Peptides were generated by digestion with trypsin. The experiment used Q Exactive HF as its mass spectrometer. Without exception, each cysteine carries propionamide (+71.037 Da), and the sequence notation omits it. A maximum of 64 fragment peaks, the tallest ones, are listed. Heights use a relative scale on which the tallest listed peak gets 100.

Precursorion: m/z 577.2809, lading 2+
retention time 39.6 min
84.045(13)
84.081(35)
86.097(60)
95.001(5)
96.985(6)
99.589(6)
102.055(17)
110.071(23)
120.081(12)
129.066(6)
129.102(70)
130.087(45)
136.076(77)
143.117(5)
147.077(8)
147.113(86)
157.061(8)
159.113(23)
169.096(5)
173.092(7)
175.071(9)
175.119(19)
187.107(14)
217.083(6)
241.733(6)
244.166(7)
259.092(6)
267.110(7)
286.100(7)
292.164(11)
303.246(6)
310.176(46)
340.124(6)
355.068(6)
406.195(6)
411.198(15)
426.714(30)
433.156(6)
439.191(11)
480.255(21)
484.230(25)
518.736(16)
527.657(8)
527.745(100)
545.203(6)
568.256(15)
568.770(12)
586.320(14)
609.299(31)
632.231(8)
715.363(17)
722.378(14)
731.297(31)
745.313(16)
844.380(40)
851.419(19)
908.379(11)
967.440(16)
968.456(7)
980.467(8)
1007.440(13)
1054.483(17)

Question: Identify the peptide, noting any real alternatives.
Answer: VSDHEYLYK, 0.99

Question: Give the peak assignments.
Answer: 84.045 E-H2O immonium | 84.081 K-NH3 immonium | 86.097 L/I immonium | 102.055 E immonium | 110.071 H immonium | 129.102 y1-H2O | 130.087 y1-NH3 | 136.076 Y immonium | 147.113 y1 | 159.113 a2 | 169.096 b2-H2O | 187.107 b2 | 267.110 internal-HE | 292.164 y2-H2O | 310.176 y2 | 340.124 internal-SDH | 406.195 internal-EYL | 411.198 a4 | 426.714 y6 2+ | 439.191 b4 | 484.230 y7 2+ | 518.736 y8-H2O 2+ | 527.745 y8 2+ | 568.770 precursor-NH3 2+ | 586.320 y4 | 715.363 y5 | 731.297 b6 | 844.380 b7 | 967.440 y7 | 1007.440 b8 | 1054.483 y8